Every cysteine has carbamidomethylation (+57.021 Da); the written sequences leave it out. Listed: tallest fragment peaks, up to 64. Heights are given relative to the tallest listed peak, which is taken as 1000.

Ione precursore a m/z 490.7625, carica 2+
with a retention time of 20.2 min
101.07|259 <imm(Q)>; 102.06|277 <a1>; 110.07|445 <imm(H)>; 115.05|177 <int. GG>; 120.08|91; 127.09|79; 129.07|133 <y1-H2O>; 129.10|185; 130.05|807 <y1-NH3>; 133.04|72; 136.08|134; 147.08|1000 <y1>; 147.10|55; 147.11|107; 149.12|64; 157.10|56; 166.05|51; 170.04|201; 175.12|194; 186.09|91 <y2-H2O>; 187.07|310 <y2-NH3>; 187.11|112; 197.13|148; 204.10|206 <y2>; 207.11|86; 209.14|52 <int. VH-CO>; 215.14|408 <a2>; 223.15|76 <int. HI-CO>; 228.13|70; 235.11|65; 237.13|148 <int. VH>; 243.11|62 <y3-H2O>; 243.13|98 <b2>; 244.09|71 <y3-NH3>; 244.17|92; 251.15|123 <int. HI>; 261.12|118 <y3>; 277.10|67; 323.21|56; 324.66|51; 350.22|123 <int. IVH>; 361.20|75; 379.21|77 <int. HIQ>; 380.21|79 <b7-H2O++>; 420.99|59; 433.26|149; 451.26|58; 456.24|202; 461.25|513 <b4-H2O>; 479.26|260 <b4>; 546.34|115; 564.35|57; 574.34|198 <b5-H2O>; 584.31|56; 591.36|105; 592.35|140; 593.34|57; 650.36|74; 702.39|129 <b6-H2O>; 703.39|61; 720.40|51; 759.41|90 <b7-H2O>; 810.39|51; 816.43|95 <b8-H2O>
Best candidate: EIVHIQGGQ, very high
Theoretical neutral mass: 979.5087 Da; Mass error: +1.8 ppm; Bonds covered: 5 of 8; Neutral mass: 979.510 Da; Specificity: one end was not made by the enzyme

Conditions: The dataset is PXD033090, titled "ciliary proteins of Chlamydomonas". Organism of origin: Chlamydomonas reinhardtii. The digestion used trypsin. Tandem mass spectra were obtained on Q Exactive HF by means of HCD fragmentation.